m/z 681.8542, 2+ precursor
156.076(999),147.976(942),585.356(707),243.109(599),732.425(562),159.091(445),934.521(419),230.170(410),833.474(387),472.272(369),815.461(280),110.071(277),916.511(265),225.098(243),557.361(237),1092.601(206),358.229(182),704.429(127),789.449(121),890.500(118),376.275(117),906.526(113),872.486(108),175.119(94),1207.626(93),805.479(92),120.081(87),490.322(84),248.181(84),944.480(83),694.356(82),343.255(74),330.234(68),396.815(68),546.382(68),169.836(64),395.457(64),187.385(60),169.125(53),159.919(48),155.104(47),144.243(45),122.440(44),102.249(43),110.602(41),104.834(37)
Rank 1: [TMT6plex]-QNLFTTWSH [very high, 99%]
Calculated mass: 1361.6931 Da
Precursor mass error: +0.6 ppm
Intensity explained: 71%
Backbone bonds with an ion: 8 of 8
Protein match: Cytoplasmic dynein 1 heavy chain 1 (DYNC1H1, A0A8C0S0J3)
Position in protein: 3526-3534
Protein's organism: Canis lupus
Peptide ends: one end was not made by the enzyme
Peak annotations:
- 110.071: immonium H
- 120.081: immonium F
- 156.076: y1
- 159.091: immonium W
- 225.098: y2-H2O
- 230.170: tag ion
- 243.109: y2
- 330.234: a1
- 358.229: b1
- 472.272: b2
- 557.361: a3
- 585.356: b3
- 704.429: a4
- 732.425: b4
- 805.479: a5
- 815.461: b5-H2O
- 833.474: b5
- 906.526: a6
- 916.511: b6-H2O
- 934.521: b6
- 1207.626: b8

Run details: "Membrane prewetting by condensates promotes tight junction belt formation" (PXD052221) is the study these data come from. Species of origin: Canis lupus familiaris. Sample conditions: strain: MDCK-II. enzyme=trypsin. Instrument of acquisition: Orbitrap Fusion Lumos.